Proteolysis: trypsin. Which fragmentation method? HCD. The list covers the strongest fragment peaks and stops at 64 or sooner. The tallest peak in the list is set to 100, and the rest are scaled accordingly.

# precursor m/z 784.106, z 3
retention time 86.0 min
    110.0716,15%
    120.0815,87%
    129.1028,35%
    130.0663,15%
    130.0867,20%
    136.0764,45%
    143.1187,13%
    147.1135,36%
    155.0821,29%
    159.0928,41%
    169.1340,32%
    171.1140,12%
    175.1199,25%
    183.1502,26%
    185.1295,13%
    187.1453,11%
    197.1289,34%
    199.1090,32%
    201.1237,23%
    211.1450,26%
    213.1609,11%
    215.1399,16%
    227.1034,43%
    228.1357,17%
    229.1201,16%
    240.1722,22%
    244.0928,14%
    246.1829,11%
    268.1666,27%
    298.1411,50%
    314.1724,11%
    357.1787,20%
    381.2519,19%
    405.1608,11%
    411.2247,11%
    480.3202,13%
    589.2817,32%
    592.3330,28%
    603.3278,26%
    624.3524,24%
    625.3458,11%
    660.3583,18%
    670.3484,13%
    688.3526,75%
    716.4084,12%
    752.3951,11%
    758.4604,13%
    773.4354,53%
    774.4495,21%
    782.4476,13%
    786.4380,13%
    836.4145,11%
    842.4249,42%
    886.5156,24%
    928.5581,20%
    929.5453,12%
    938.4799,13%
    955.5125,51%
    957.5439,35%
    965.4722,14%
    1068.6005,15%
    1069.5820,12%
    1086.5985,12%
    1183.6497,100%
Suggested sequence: WAM[Oxidation]LAVPGIIVPEALGLGNWVK, 0.50 or WAM[Oxidation]LAVPGILVPEALGLGNWVK, 0.50
The I/L forms fit the peaks equally well.
Peak assignments under the best match: 1183.65 (y11) | 688.35 (b6) | 773.44 (y7) | 955.51 (b9) | 298.14 (int(PEA)) | 227.10 (int(PE)) | 842.42 (b8) | 159.09 (imm(W)) | 147.11 (y1) | 129.10 (y1-H2O) | 957.54 (y9) | 197.13 (int(VP)) | 589.28 (b5) | 199.11 (int(PE-CO)) | 169.13 (int(VP-CO)) | 155.08 (int(PG)) | 592.33 (y11 2+) | 268.17 (int(AVP)) | 603.33 (y5) | 624.35 (b6-CH4SO) | 886.52 (y8) | 774.45 (y15-H2O 2+) | 130.09 (y1-NH3) | 381.25 (int(LAVP)) | 660.36 (a6) | 228.14 (int(GLG)) | 1068.60 (b10) | 670.35 (b6-H2O) | 185.13 (int(LA)) | 143.12 (int(AV-CO)) | 480.32 (int(PGIIV)) | 716.41 (y6) | 1069.58 (y10-NH3) | 1086.60 (y10) | 171.11 (int(AV)) | 213.16 (int(IV)) | 405.16 (b3) | 246.18 (y2) | 411.22 (int(PEAL)) | 314.17 (int(EAL))